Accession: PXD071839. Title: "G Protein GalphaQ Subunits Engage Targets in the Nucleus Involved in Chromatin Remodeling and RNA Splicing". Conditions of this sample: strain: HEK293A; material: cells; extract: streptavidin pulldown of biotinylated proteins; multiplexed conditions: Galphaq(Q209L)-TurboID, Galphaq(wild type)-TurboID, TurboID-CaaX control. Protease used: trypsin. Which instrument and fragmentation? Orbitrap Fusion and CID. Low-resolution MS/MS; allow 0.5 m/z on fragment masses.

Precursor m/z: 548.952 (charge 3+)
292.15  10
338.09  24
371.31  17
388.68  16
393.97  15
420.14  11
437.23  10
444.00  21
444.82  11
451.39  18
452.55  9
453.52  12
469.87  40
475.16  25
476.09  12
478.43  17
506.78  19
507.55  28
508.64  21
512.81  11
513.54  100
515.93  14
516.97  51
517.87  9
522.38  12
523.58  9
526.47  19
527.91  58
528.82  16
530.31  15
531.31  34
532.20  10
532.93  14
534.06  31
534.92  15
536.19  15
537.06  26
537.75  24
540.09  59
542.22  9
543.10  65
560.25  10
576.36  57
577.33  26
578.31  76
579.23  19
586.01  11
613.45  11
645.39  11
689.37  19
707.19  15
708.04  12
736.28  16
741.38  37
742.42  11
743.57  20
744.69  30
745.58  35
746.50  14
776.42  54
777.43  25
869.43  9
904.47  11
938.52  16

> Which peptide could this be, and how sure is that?
1. (+304.21)-DSAYQSITHYR 99%

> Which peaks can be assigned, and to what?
{"b3": 578.31, "p-H2O^3+": 543.10, "y4": 576.36, "y6": 776.42, "b6-H2O^2+": 469.87, "b4": 741.38, "y8^2+": 534.06, "y4 M+1": 577.33, "y3": 475.16, "y6 M+1": 777.43, "y2": 338.09, "b3 M+1": 579.23, "y5": 689.37, "y6^2+": 388.68, "b8^2+": 586.01, "y10^2+": 613.45, "y7": 904.47, "b4 M+1": 742.42, "b1": 420.14, "b5": 869.43}

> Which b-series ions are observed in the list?
b1, b3, b4, b5 and b8.

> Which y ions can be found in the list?
y2, y3, y4, y5, y6, y7, y8 and y10.

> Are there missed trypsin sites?
No missed sites.